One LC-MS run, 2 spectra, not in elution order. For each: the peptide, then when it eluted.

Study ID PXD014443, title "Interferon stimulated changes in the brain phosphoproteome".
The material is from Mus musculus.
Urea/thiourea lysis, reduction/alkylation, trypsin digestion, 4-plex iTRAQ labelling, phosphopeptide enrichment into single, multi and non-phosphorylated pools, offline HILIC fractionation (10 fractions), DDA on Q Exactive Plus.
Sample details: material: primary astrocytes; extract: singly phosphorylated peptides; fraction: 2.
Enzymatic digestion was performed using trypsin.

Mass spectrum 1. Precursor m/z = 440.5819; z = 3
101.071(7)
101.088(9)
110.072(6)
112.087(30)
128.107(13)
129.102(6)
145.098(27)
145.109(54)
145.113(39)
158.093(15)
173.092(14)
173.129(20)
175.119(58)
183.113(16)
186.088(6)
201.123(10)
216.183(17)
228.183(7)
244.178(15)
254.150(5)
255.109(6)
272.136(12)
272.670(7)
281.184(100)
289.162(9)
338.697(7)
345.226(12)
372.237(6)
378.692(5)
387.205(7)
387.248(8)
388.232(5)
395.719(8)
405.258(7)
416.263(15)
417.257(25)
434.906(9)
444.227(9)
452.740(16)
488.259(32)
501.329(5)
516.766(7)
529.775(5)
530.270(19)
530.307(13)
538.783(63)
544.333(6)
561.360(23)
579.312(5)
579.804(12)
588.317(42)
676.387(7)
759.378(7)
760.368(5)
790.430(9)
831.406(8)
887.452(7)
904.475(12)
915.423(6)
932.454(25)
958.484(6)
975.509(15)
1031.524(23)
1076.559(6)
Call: [iTRAQ4plex]-VTANNDK[iTRAQ4plex]NR
Est. probability: 0.99
Peak identities:
112.087 imm(R-NH3)
145.098 internal TA-CO
145.109 cleaved tag
158.093 y1-NH3
173.092 internal TA
175.119 y1
186.088 internal AN
216.183 a1
244.178 b1
272.136 y2-NH3
272.670 y3-NH3^2
281.184 y3^2
289.162 y2
338.697 y4^2
345.226 b2
387.205 y5-NH3^2
387.248 internal K[iTRAQ4plex]N
388.232 internal DK[iTRAQ4plex]
395.719 y5^2
416.263 b3
434.906 precursor-NH3^3
444.227 y6-NH3^2
452.740 y6^2
488.259 y7^2
529.775 y8-H2O^2
530.270 y8-NH3^2
530.307 b4
538.783 y8^2
544.333 y3-NH3
561.360 y3
676.387 y4
759.378 b6
790.430 y5
887.452 y6-NH3
904.475 y6
958.484 y7-NH3
975.509 y7
1076.559 y8
Retention time: 33.2 min

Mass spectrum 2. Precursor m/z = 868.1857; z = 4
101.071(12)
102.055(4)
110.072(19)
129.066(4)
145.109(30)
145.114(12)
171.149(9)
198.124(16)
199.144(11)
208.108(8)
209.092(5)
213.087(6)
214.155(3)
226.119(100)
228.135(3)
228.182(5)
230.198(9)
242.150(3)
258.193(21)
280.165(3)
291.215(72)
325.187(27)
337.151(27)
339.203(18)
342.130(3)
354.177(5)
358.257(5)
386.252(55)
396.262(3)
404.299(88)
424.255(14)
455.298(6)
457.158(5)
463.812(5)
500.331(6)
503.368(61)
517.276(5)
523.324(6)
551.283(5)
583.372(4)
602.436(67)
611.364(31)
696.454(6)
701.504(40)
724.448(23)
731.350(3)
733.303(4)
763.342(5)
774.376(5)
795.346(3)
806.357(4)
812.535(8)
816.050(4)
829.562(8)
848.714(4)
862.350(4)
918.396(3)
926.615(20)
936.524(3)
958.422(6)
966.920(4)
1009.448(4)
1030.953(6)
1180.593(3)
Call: [iTRAQ4plex]-IQPQLPDEDGNHS[Phospho]DK[iTRAQ4plex]EDEQPQVVVLK[iTRAQ4plex]
Est. probability: 0.99
Peak identities:
101.071 imm(Q)
102.055 imm(E)
110.072 imm(H)
145.109 cleaved tag
171.149 internal VV-CO
198.124 internal QP-CO
199.144 internal VV
213.087 internal PD
214.155 internal QL-CO
226.119 internal QP
228.135 internal QV
230.198 a1
242.150 internal QL
258.193 b1
291.215 y1
325.187 internal PQV
339.203 internal PQL
342.130 internal PDE
354.177 internal QPQ
358.257 a2
386.252 b2
404.299 y2
424.255 internal PQVV
455.298 y7-NH3^2
457.158 internal PDED
463.812 y7^2
503.368 y3
517.276 internal DK[iTRAQ4plex]E
523.324 internal PQVVV
551.283 internal PQLPD
583.372 a4
602.436 y4
611.364 b4
696.454 a5
701.504 y5
724.448 b5
812.535 y6-NH3
829.562 y6
848.714 b19^3
926.615 y7
936.524 b7
1180.593 b9
Retention time: 114.3 min